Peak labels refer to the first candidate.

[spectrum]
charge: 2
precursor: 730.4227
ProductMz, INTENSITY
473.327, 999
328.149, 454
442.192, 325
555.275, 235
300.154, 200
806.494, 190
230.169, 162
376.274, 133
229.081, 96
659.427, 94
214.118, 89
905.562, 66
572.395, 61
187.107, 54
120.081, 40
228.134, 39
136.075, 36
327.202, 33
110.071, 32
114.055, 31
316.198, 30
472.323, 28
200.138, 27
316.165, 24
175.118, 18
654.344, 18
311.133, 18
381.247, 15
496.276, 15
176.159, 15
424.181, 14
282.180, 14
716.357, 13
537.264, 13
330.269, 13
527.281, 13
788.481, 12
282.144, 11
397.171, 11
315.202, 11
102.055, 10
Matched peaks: b1+ (114.055), immonium F (120.081), SV internal (187.107), NL-CO internal (200.138), VN internal (214.118), NL internal (228.134), b2+ (229.081), cleaved tag (230.169), a3+ (300.154), VNL internal (327.202), b3+ (328.149), y1+ (376.274), b4-H2O+ (424.181), b4+ (442.192), y2+ (473.327), a5+ (527.281), b5-H2O+ (537.264), b5+ (555.275), y3+ (572.395), b6+ (654.344), y4+ (659.427), y5-H2O+ (788.481), y5+ (806.494), y6+ (905.562)
Putative peptide: (+42.01)-ADVNLVFSVPK(+229.16)
Confidence: high
Mass error: +1.6 ppm; Matched intensity: 92%; Backbone bonds with an ion: 10 of 10; Protein match: Uncharacterized protein (NEMVEDRAFT_v1g103525, A7S3X4); Protein positions: 2-12; Species: Nematostella vectensis; Measured neutral mass: 1458.831 Da; Order not fixed by the main ion series: none

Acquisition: The sample comes from Nematostella vectensis. Sample conditions: material: decellularized mesoglea (extracellular matrix). The protease here was trypsin. Mass spectrometer: Q Exactive.